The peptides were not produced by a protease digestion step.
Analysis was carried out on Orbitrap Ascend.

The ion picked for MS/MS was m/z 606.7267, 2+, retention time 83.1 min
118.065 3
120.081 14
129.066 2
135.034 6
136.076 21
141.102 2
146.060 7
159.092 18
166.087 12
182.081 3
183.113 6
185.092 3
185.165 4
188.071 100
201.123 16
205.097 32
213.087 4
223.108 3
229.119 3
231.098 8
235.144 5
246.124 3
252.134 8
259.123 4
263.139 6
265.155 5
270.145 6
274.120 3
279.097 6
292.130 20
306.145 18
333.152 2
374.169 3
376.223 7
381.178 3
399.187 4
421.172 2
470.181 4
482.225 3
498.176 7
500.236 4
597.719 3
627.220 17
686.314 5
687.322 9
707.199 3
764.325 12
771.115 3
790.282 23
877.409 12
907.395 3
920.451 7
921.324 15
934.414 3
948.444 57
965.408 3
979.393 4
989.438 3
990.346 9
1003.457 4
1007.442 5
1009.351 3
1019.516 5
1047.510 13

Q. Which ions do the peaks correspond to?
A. 205.097: y(1), 292.130: y(2), 498.176: b(4), 627.220: b(5), 790.282: b(6), 921.324: b(7), 274.120: y(2)-H2O, 990.346: b(8)-H2O, 470.181: a(4), 597.719: precursor-H2O^2+, 136.076: imm(Y), 159.092: imm(W)

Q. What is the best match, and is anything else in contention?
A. DMNHEYMSW
ID confidence: near certain

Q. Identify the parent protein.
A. T cell receptor beta variable 6-5 (TRBV6-5, A0A0K0K1A5), residues 45 to 53.